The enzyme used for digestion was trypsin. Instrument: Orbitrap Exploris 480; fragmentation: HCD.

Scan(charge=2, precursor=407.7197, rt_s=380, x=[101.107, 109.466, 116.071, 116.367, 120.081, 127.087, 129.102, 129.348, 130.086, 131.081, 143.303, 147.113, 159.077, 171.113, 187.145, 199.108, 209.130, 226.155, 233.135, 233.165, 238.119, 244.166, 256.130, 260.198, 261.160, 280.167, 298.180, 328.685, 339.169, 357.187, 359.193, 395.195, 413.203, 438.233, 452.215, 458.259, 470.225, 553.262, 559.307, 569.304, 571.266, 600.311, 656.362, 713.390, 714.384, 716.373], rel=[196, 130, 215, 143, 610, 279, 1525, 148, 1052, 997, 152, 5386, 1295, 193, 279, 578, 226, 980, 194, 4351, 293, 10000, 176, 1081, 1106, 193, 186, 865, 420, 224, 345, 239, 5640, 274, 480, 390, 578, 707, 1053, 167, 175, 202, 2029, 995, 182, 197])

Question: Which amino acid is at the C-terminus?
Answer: Lysine, i.e. K.

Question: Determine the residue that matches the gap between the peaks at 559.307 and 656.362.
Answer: gap=97.055; residue=proline (P); residue mass=97.053

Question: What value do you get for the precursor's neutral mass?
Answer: Evaluating 2 × (m/z − 1.00728) gives 813.425 Da.

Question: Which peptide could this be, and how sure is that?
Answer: TGPTVDPK
How sure: high, 99%

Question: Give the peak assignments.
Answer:
244.166: y2
413.203: int PTVD
147.113: y1
656.362: y6
129.102: y1-H2O
159.077: b2
559.307: y5
130.086: y1-NH3
131.081: a2
713.390: y7
226.155: y2-H2O
328.685: y6(2+)
553.262: b6-H2O
199.108: int PT
339.169: b4-H2O
458.259: y4
359.193: y3
238.119: b3-H2O
438.233: b5-H2O
101.107: imm(K)
171.113: int PT-CO
256.130: b3

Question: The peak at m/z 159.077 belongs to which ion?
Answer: The peak at m/z 159.077 is b2: the first 2 residues (TG), charge 1+.

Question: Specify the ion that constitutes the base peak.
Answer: The peak at m/z 244.166 is assigned to y2, which represents the last 2 residues (PK), charge 1+.

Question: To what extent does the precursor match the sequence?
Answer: Referenced to the computed m/z of 407.7189, the error is +2.0 ppm.

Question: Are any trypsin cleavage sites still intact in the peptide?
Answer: No.